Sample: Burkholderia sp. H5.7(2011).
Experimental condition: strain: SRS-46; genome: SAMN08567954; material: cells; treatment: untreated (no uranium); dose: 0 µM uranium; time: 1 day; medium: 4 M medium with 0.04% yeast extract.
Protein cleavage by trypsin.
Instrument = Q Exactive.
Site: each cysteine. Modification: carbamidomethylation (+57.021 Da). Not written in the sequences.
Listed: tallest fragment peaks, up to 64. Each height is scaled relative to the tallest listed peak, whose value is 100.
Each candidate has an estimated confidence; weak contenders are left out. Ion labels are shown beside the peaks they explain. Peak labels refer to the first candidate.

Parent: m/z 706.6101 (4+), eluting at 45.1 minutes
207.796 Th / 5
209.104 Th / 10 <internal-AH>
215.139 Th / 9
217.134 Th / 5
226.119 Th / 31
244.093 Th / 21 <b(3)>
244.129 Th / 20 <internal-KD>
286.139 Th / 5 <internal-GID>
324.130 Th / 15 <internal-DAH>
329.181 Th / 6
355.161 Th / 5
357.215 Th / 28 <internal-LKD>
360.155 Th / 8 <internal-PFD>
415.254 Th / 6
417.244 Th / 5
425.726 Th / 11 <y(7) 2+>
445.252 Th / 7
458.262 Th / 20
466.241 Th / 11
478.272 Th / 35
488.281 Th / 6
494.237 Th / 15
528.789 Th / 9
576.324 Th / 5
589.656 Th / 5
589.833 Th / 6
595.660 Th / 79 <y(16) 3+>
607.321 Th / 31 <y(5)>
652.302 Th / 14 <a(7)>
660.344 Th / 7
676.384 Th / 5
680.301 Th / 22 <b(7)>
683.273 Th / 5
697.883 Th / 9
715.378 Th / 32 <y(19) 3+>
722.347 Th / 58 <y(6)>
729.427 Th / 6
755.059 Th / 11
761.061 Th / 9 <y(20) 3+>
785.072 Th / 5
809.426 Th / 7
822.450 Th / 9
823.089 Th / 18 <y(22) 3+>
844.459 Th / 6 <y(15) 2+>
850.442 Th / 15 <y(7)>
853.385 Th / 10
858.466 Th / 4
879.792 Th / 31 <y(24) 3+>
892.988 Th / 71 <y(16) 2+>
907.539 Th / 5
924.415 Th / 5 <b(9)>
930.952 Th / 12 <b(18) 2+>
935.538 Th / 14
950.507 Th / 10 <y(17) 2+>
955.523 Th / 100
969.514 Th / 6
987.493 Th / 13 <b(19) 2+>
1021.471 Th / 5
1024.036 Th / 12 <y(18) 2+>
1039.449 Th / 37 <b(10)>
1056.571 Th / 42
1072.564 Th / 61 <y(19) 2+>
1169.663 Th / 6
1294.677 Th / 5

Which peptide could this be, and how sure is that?
1. DAGIDAHPFDPAERPLASLKDEGFVR (very strong, 99%)

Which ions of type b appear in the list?
b3, b7, b9, b10, b18 and b19.

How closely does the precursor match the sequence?
Theoretical m/z = 706.6070, thus error = +4.4 ppm.

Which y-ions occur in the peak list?
y5, y6, y7, y15, y16, y17, y18, y19, y20, y22 and y24.